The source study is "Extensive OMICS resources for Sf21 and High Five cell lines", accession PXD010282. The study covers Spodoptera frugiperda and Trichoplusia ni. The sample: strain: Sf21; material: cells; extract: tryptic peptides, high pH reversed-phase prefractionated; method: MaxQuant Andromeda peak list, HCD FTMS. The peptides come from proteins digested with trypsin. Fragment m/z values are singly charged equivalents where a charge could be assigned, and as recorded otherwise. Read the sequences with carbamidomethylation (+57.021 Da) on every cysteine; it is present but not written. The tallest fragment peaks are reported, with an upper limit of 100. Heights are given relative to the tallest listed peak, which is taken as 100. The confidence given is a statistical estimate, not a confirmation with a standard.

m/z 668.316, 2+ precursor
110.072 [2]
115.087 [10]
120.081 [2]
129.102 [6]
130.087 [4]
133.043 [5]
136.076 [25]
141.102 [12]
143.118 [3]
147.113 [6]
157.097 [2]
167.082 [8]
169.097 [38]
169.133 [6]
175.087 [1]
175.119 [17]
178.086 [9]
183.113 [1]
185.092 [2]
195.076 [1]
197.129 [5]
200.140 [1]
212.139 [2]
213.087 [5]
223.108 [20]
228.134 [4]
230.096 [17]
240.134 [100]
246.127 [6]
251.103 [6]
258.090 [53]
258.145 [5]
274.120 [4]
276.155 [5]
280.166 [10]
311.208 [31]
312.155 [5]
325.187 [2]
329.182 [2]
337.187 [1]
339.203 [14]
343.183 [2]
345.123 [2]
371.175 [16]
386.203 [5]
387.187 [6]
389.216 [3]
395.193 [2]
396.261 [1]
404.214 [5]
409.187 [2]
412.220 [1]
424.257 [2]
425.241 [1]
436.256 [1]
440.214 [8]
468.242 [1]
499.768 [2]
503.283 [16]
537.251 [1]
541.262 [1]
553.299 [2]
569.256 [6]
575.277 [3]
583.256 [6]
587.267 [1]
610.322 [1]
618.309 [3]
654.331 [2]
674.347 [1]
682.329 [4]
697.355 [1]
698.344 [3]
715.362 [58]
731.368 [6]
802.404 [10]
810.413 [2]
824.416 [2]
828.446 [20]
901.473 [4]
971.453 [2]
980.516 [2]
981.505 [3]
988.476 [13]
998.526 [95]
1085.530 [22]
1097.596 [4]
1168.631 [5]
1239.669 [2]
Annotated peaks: 147.113 -> y1 +K | 276.155 -> y2 +E | 404.214 -> y3 +Q | 503.283 -> y4 +V | 618.309 -> y5 +D | 715.362 -> y6 +P | 828.446 -> y7 +L | 988.476 -> y8 +C | 1085.530 -> y9 +P | 251.103 -> b2 +YS | 129.102 -> y1-H2O | 130.087 -> y1-NH3 | 258.145 -> y2-H2O | 386.203 -> y3-H2O | 387.187 -> y3-NH3 | 697.355 -> y6-H2O | 971.453 -> y8-NH3 | 223.108 -> a2 | 312.155 -> internal-PDV | 345.123 -> internal-SPC | 371.175 -> internal-PCL | 425.241 -> internal-LPDV | 440.214 -> internal-PDVQ | 569.256 -> internal-PDVQE | 583.256 -> internal-PCLPD | 133.043 -> imm. C(cam) | 136.076 -> imm. Y
Best match: YSPCLPDVQEK
Match confidence: secure
Monoisotopic mass: 1334.6177 Da; Intensity explained: 34%; Precursor neutral mass: 1334.617 Da